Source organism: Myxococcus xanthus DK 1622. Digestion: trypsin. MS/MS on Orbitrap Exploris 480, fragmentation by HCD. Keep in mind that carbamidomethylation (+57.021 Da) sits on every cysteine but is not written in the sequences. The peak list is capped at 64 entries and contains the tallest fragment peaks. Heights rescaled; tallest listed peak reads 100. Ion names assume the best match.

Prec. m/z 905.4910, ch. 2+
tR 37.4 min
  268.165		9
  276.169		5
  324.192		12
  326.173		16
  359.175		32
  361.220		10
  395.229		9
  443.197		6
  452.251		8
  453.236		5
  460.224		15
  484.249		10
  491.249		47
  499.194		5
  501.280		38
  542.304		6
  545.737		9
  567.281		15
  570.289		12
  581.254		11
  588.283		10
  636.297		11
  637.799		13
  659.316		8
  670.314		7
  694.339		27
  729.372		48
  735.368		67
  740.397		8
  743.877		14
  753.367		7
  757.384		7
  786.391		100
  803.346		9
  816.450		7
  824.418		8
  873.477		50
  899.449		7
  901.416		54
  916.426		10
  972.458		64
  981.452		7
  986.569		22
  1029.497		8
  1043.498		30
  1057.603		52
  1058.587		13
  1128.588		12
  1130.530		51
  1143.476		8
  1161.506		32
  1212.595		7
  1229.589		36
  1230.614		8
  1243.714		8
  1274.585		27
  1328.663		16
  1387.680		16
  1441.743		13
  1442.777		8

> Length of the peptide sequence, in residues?
It contains 18 residues.

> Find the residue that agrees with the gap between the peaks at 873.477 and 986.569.
The gap comes to 113.092. The residue that fits is leucine or isoleucine (L/I), residue mass 113.084.

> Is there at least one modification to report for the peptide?
Yes, it has cyclisation to pyroglutamate on the N-terminus.

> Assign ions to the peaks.
361.22	y3
816.45	y7
873.48	y8
986.57	y9
1057.60	y10
1243.71	y12
324.19	b3
395.23	b4
452.25	b5
567.28	b6
753.37	b8
824.42	b9
636.30	b7-H2O
735.37	b8-H2O

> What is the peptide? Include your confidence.
(pyro)-QLVAGDSVALGENVLSVR
Confidence: 99%
Also possible: none in contention

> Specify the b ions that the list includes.
b3, b4, b5, b6, b8 and b9.

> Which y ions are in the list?
y3, y7, y8, y9, y10 and y12.

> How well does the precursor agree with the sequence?
Calculation gives m/z 905.4889, hence an error of +2.3 ppm.

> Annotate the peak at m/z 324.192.
mz=324.192; ion=b3; description=the first 3 residues (QLV), charge 1+